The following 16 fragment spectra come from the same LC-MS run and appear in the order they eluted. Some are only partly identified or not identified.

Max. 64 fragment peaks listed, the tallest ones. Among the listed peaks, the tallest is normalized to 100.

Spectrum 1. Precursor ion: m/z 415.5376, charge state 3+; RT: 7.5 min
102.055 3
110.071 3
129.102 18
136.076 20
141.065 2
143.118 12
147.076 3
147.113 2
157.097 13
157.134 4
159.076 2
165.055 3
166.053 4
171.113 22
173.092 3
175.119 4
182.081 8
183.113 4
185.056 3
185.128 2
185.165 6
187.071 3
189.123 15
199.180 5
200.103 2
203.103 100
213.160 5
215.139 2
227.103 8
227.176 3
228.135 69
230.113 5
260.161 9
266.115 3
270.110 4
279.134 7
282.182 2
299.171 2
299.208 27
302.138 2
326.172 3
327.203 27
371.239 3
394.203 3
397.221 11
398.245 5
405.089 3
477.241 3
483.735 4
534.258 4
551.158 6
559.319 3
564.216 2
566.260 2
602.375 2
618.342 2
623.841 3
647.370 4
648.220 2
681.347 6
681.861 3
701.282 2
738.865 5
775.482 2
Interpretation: no reliable match
Measured neutral mass: 1243.591 Da

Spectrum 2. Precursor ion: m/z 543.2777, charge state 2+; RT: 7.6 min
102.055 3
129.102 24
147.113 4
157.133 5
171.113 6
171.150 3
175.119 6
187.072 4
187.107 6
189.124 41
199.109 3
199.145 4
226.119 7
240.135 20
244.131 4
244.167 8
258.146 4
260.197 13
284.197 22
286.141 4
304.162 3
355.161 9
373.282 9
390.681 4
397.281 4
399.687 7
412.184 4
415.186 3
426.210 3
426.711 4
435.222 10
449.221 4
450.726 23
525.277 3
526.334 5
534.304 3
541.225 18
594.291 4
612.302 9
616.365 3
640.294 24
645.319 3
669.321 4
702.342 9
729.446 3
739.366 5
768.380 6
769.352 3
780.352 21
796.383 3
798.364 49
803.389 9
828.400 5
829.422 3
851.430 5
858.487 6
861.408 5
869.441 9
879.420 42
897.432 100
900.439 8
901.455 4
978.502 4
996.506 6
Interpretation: EKPQEGEVVA, confident
Measured neutral mass: 1084.541 Da
Peaks accounted for: a1 = 102.055, y2-18 = 171.113, internal VV-28 = 171.150, internal EG = 187.072, y2 = 189.124, internal VV = 199.145, internal PQ = 226.119, b2-18 = 240.135, b2 = 258.146, internal GEV = 286.141, internal PQE = 355.161, b7-18(2+) = 390.681, b7(2+) = 399.687, internal PQEG = 412.184, internal EGEV = 415.186, b8(2+) = 449.221, internal PQEGE = 541.225, b5-18 = 594.291, b5 = 612.302, internal PQEGEV = 640.294, b6 = 669.321, b7-18 = 780.352, b7 = 798.364, a8 = 869.441, b8-18 = 879.420, b8 = 897.432, b9-18 = 978.502, b9 = 996.506

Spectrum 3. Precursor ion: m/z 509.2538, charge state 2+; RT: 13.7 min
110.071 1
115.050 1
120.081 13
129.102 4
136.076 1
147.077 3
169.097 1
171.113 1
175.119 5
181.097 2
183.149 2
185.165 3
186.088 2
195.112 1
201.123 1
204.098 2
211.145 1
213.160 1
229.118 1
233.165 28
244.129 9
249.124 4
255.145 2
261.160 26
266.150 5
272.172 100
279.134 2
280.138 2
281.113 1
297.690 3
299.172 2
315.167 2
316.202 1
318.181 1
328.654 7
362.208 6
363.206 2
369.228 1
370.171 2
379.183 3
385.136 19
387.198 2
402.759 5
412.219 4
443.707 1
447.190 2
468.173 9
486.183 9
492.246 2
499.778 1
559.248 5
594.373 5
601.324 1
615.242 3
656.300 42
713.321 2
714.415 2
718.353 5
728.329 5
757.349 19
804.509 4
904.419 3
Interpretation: LFTPGDDPR, confident
Measured neutral mass: 1016.493 Da
Peaks accounted for: imm F = 120.081, y1 = 175.119, a2 = 233.165, internal FT = 249.124, y2-17 = 255.145, b2 = 261.160, y2 = 272.172, y6(2+) = 328.654, b3 = 362.208, y3-17 = 370.171, internal PGDD = 385.136, y3 = 387.198, y8-18(2+) = 443.707, y5 = 559.248, y6 = 656.300, b7-18 = 728.329, y7 = 757.349, y8 = 904.419

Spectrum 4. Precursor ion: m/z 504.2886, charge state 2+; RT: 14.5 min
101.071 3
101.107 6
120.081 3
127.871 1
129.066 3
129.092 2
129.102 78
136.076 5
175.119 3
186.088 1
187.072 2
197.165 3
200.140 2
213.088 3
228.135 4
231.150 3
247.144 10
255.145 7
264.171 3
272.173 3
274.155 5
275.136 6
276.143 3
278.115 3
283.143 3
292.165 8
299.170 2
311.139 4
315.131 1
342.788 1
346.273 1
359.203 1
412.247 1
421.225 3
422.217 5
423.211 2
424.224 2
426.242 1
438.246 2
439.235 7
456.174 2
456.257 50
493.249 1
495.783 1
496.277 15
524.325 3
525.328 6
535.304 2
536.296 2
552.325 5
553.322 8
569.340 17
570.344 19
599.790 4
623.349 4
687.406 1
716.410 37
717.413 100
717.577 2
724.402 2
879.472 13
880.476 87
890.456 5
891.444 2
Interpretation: KYFLPSPR, confident
Measured neutral mass: 1006.563 Da
Peaks accounted for: a1 = 101.107, imm F = 120.081, imm Y = 136.076, y1 = 175.119, y2-17 = 255.145, a2 = 264.171, y2 = 272.173, b2-18 = 274.155, b2-17 = 275.136, b2 = 292.165, y3 = 359.203, b3-18 = 421.225, internal YFL = 424.224, y4-18 = 438.246, b3 = 439.235, y4 = 456.257, a4 = 524.325, b4 = 552.325, y5 = 569.340, y6 = 716.410, y7 = 879.472

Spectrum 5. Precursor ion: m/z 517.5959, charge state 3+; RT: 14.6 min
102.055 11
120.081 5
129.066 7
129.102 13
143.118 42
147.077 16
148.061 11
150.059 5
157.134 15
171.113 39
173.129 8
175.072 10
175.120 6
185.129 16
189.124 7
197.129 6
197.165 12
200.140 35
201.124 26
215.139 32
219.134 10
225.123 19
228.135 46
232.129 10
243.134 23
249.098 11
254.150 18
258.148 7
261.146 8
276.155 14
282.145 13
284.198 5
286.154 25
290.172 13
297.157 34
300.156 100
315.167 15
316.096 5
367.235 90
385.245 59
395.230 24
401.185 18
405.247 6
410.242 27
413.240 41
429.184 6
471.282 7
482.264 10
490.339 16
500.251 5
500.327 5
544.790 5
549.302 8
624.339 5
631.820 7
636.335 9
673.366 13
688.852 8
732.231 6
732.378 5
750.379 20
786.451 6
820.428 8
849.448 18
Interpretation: SSEGELKPDHPLIE, probable
Measured neutral mass: 1549.766 Da
Peaks accounted for: imm E = 102.055, a2 = 147.077, y1 = 148.061, b2 = 175.072, y2-18 = 243.134, y2 = 261.146, y4 = 471.282, y11(2+) = 624.339, y12(2+) = 688.852, y13(2+) = 732.378, y7 = 820.428

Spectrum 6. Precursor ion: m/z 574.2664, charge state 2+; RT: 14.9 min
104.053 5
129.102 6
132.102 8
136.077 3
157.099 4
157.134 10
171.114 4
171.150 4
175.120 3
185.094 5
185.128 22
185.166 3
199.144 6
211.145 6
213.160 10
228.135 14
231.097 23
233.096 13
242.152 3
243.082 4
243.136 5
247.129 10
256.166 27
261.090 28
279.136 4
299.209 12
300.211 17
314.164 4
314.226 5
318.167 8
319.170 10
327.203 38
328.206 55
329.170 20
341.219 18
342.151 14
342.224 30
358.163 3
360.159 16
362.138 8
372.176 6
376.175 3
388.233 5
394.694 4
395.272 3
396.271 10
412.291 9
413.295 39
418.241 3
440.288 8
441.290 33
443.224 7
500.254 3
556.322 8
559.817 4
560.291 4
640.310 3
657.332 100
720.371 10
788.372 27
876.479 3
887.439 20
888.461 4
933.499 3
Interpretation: EMVMPGDNVR, confident
Measured neutral mass: 1146.518 Da
Peaks accounted for: imm M = 104.053, y1 = 175.120, a2 = 233.096, b2-18 = 243.082, b2 = 261.090, y6(2+) = 329.170, b3-18 = 342.151, b3 = 360.159, y3 = 388.233, y7(2+) = 394.694, y6-17 = 640.310, y6 = 657.332, y7 = 788.372, y8 = 887.439

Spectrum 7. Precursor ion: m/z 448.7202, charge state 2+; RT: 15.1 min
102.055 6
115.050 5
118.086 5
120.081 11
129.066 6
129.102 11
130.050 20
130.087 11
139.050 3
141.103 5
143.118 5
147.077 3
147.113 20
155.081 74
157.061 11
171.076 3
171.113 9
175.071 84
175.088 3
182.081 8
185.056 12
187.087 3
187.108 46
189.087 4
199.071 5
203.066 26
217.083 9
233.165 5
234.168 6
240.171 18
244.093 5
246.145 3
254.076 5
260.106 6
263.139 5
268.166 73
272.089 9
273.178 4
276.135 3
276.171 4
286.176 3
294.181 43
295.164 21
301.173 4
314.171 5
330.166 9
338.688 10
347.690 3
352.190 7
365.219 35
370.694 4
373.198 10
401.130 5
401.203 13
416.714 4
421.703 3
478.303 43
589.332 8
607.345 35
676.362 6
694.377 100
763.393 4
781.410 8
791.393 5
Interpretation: DSSELAFK, probable
Measured neutral mass: 895.426 Da
Peaks accounted for: imm E = 102.055, imm F = 120.081, y1-18 = 129.102, y1-17 = 130.087, y1 = 147.113, a2 = 175.071, b2-18 = 185.056, internal SE-28 = 189.087, internal SE-18 = 199.071, b2 = 203.066, internal SE = 217.083, b3-18 = 272.089, y2-18 = 276.171, y2 = 294.181, internal ELA = 314.171, internal SEL = 330.166, y6-18(2+) = 338.688, y6(2+) = 347.690, y3 = 365.219, b4-18 = 401.130, internal SELA = 401.203, y4 = 478.303, y5-18 = 589.332, y5 = 607.345, y6-18 = 676.362, y6 = 694.377, y7-18 = 763.393, y7 = 781.410

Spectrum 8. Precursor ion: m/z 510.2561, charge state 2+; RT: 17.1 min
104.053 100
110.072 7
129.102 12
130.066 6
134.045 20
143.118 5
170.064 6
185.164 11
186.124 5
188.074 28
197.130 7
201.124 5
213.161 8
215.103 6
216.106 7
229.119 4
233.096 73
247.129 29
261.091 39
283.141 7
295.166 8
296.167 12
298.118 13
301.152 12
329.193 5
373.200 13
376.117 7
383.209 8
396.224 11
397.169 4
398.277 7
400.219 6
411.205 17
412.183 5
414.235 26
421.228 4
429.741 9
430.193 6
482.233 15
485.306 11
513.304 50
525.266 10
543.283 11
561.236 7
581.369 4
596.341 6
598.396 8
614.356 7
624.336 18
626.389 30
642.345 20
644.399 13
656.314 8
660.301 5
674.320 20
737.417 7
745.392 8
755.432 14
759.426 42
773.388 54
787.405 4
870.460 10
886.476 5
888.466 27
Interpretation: MEDGKLVID, confident
Measured neutral mass: 1018.498 Da
Peaks accounted for: imm M = 104.053, y1 = 134.045, internal LV-28 = 185.164, internal GK = 186.124, internal LV = 213.161, y2-18 = 229.119, a2 = 233.096, y2 = 247.129, b2 = 261.091, internal DGK = 301.152, b3 = 376.117, internal GKLV = 398.277, internal DGKL = 414.235, internal EDGK = 430.193, b5 = 561.236, y6-18 = 626.389, y6 = 644.399, b6-18 = 656.314, b6 = 674.320, a7 = 745.392, y7 = 759.426, b7 = 773.388, y8-18 = 870.460, b8 = 886.476, y8 = 888.466

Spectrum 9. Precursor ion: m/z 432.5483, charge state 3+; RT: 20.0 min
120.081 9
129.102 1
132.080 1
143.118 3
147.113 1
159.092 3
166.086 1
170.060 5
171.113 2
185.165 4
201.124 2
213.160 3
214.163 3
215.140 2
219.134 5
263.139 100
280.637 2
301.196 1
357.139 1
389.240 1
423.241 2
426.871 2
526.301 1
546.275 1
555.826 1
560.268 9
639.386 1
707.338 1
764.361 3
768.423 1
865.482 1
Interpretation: WEDPEIHLEK, possible; WEDPELHLEK, possible
Measured neutral mass: 1294.623 Da
Peaks accounted for, assuming the first: y1-18 = 129.102, y1 = 147.113, imm W = 159.092, y3 = 389.240, parent-17(3+) = 426.871, y4 = 526.301, y9-18(2+) = 546.275, y5 = 639.386, y6 = 768.423, y7 = 865.482

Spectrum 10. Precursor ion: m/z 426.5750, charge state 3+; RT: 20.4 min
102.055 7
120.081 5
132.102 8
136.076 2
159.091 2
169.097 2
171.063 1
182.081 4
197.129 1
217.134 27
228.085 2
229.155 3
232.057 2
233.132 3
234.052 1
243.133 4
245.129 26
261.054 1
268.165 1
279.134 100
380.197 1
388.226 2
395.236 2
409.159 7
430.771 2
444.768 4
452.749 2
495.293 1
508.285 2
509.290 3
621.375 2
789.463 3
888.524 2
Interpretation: IKHEIPAVEEL, probable
Measured neutral mass: 1276.703 Da
Peaks accounted for: imm E = 102.055, y1 = 132.102, y2-18 = 243.133, b7(2+) = 395.236, b8(2+) = 444.768, b4 = 508.285, b9(2+) = 509.290, b5 = 621.375, b7 = 789.463, b8 = 888.524

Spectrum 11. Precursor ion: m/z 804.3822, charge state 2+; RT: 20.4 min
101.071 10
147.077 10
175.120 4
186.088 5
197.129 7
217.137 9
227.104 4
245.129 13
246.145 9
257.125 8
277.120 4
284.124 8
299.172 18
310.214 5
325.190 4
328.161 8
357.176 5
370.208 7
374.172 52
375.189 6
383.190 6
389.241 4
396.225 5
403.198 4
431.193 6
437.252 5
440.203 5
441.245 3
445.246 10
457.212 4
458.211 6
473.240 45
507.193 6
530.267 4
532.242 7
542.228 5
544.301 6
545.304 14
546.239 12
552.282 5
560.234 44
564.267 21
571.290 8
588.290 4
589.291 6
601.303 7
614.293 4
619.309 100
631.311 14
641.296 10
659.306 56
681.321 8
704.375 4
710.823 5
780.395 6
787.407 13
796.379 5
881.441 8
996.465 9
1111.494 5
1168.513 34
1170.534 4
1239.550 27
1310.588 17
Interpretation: IGQAAGDNTVEDYVR, probable
Measured neutral mass: 1606.750 Da
Peaks accounted for: imm Q = 101.071, y1 = 175.120, b3 = 299.172, b4 = 370.208, y3 = 437.252, b5 = 441.245, y4 = 552.282, y5 = 681.321, y13-17(2+) = 710.823, y6 = 780.395, y7 = 881.441

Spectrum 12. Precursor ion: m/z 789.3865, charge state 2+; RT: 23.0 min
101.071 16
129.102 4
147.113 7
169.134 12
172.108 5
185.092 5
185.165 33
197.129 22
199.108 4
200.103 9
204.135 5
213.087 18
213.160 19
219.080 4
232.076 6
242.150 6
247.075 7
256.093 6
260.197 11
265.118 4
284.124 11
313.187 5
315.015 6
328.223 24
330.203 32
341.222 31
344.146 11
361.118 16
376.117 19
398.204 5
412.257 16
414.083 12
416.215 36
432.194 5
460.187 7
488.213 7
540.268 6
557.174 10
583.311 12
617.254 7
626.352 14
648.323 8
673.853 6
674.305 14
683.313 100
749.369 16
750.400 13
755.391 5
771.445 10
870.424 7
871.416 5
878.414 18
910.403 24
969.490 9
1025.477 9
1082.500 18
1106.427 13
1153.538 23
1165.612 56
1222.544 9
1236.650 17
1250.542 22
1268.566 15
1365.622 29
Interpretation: IVPDAGFETGTDDLK, confident
Measured neutral mass: 1576.758 Da
Peaks accounted for: y1-18 = 129.102, y1 = 147.113, a2 = 185.165, b2 = 213.160, y2 = 260.197, internal PDA = 284.124, internal DDL = 344.146, internal PDAGF = 488.213, internal PDAGFE = 617.254, y6 = 648.323, y13-18(2+) = 674.305, y13(2+) = 683.313, y7 = 749.369, y8 = 878.414, y9 = 1025.477, y10 = 1082.500, y11 = 1153.538, y12 = 1268.566, y13 = 1365.622

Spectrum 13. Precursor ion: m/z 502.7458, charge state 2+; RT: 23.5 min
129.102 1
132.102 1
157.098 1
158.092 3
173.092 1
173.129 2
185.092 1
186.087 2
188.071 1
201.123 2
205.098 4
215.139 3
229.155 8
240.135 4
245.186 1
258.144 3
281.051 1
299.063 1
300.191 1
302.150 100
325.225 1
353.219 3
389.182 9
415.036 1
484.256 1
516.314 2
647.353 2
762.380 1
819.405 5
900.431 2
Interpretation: NAGDMIDRL, probable
Measured neutral mass: 1003.477 Da
Peaks accounted for: y1 = 132.102, a2 = 158.092, b2 = 186.087, y4 = 516.314, y5 = 647.353, y6 = 762.380, y7 = 819.405

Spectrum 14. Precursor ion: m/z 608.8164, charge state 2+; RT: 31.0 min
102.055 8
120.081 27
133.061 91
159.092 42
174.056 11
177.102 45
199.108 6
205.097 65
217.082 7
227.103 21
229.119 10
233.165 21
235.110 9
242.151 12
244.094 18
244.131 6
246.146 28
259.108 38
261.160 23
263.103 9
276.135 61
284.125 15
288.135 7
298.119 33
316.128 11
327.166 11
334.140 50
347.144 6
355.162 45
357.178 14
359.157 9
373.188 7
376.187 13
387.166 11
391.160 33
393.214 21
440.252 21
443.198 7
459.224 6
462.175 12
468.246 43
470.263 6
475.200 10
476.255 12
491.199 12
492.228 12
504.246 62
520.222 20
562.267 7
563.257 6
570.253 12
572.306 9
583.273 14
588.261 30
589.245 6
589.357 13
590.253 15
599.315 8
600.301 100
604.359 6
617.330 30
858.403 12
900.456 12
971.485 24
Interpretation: IFDQIPEGALN, confident
Measured neutral mass: 1215.618 Da
Peaks accounted for: imm E = 102.055, imm F = 120.081, y1 = 133.061, y2-17 = 229.119, a2 = 233.165, internal GAL = 242.151, y2 = 246.146, b2 = 261.160, internal PEG = 284.125, internal PEGA = 355.162, y4-17 = 357.178, b3 = 376.187, internal FDQ = 391.160, internal QIPE = 468.246, a4 = 476.255, b4 = 504.246, y6-17 = 583.273, b5-18 = 599.315, y6 = 600.301, b5 = 617.330, b8 = 900.456, b9 = 971.485

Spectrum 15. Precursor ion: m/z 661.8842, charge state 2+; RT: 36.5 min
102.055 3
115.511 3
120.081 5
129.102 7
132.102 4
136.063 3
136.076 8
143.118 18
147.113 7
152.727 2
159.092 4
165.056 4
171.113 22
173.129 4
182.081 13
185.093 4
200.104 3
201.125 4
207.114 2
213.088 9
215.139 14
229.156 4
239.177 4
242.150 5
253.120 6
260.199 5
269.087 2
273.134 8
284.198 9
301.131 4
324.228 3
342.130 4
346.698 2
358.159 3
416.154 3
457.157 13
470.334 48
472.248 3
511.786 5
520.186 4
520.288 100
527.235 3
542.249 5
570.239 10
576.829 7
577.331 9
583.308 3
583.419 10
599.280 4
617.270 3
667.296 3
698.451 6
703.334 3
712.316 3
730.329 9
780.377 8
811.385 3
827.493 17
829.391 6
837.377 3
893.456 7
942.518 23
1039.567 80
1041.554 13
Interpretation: GIIPDEDIPLLK, confident
Measured neutral mass: 1321.754 Da
Peaks accounted for: imm E = 102.055, y1-18 = 129.102, a2 = 143.118, y1 = 147.113, b2 = 171.113, internal PD-28 = 185.093, internal PD = 213.088, y2 = 260.199, b3 = 284.198, internal IIP = 324.228, internal PDE = 342.130, internal EDI = 358.159, internal PDED = 457.157, y4 = 470.334, y9(2+) = 520.288, internal PDEDI = 570.239, y10(2+) = 576.829, y10(2+) M+1 = 577.331, y5 = 583.419, internal PDEDIP = 667.296, y6 = 698.451, y7 = 827.493, y8 = 942.518, y9 = 1039.567

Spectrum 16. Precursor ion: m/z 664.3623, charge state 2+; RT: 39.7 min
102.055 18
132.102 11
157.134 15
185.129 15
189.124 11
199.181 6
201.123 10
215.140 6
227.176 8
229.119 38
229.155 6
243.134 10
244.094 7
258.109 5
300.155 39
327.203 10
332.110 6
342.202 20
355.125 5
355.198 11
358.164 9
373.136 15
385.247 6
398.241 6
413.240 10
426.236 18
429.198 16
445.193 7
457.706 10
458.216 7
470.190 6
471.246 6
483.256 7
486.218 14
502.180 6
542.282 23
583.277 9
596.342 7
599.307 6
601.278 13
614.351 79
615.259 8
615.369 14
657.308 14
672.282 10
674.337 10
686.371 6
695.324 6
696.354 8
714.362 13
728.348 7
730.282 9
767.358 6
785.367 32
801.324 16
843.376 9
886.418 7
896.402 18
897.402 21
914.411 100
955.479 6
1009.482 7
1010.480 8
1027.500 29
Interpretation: LSEDVGIPSGLAGL, confident
Measured neutral mass: 1326.710 Da
Peaks accounted for: imm E = 102.055, y1 = 132.102, y2 = 189.124, b2 = 201.123, b4 = 445.193, b6-18 = 583.277, y7-18 = 596.342, b6 = 601.278, y7 = 614.351, a7 = 686.371, b7-18 = 696.354, b7 = 714.362, b10 = 955.479

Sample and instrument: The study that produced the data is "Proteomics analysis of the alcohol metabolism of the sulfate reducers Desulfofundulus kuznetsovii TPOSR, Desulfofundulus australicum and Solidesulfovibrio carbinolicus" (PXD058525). Label-free proteomics of sulfate-reducing bacteria grown on different alcohols as electron donors, with lactate as a non-alcohol control, to identify the alcohol dehydrogenases and aldehyde oxidoreductases used. Desulfofundulus kuznetsovii TPOSR was grown on methanol, ethanol, propanediols, butanol, pentanol and heptanol, with and without cobalt and vitamin B12. Desulfofundulus australicum and Solidesulfovibrio carbinolicus were grown on methanol, ethanol and lactate, in biological triplicates. Experimental condition: organism: Desulfofundulus kuznetsovii; strain: TPOSR; material: cells; genotype: wild type; treatment: electron donor: butanol; dose: 5 mM; medium: sulfate basal medium with cobalt and vitamin B12; time: mid-exponential phase; setting: 55 °C. Cleaved with trypsin. Acquisition: HCD on Orbitrap Exploris 480.